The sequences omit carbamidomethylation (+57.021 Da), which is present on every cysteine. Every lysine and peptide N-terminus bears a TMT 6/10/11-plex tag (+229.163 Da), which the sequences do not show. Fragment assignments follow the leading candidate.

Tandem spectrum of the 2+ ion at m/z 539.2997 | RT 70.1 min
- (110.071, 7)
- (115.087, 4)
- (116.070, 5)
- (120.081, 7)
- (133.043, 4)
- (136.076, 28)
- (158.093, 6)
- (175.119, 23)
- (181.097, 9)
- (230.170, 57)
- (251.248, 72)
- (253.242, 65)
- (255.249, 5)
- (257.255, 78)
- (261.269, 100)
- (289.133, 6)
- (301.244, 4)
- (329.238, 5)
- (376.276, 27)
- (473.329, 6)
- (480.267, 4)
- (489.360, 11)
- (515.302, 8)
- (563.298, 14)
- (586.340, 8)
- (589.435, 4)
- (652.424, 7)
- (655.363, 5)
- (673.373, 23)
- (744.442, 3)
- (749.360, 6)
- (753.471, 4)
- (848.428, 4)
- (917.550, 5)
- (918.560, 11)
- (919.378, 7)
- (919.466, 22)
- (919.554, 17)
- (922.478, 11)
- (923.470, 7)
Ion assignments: 230.170 = whole tag | 175.119 = y(1) | 673.373 = b(5) | 563.298 = y(5) | 515.302 = b(3) | 586.340 = b(4) | 289.133 = y(2)-NH3 | 749.360 = y(7) | 158.093 = y(1)-NH3 | 655.363 = b(5)-H2O | 329.238 = b(1) | 301.244 = a(1)
Candidates: {"VADASVMR": 0.99}
PTMs: only the fixed ones
Chemical formula: C42[13C]4H81N12[15N]O14S
Theoretical neutral mass: 1076.5851 Da
Mass error: -0.3 ppm
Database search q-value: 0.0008
Order taken from the database: A2-D3, V6-M7

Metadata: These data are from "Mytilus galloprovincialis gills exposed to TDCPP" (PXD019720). The material is from Mytilus galloprovincialis. The sample: run type: fraction series; material: gills; mixed conditions: control, solvent control (acetone) and TDCPP 10 µg/L at 7 and 28 days; extract: high pH reversed-phase peptide fraction; fraction: fraction 3. The peptides result from digestion with trypsin. Run on LTQ Orbitrap Elite.